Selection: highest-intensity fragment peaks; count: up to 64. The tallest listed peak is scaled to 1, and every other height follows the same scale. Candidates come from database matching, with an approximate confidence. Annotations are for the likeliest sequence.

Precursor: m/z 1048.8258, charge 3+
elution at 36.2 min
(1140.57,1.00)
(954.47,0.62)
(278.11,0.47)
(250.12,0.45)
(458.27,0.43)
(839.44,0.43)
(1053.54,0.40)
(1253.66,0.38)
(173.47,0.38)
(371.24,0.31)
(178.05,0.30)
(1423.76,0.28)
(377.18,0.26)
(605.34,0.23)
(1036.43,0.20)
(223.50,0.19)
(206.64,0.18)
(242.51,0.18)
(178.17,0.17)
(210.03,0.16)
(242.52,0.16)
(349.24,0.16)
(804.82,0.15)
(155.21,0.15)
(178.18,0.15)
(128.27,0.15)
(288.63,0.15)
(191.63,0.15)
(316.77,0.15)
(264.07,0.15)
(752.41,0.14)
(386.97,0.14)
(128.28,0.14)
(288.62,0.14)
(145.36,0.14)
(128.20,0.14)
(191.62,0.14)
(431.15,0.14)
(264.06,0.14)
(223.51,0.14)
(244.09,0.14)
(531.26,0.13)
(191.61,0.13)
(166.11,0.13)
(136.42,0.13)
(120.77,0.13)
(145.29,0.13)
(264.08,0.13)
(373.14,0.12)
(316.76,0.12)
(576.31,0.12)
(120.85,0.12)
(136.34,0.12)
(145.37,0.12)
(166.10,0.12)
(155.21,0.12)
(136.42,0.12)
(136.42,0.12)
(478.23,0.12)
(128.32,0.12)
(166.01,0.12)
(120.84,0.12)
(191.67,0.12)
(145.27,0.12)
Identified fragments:
y3	371.24
y4	458.27
y5	605.34
y6	752.41
y7	839.44
y8	954.47
y9	1053.54
y10	1140.57
y11	1253.66
y13	1423.76
b2	278.11
b3	377.18
b4	478.23
b9	1036.43
b5-H2O	531.26
a2	250.12
int(EN)	244.09
int(ENE)	373.14
Sequence: [Carbamidomethyl]-GYVTADENEAEDQEIGLISVDSFFSPVR
Chance of being right: 70%
Neutral mass: 3143.456 Da

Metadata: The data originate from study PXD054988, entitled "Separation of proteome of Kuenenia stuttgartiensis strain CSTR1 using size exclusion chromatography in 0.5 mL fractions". The sample is from Candidatus Kuenenia stuttgartensis. Proteolysis: trypsin. Fragmentation was carried out by HCD, with Orbitrap Fusion as the instrument.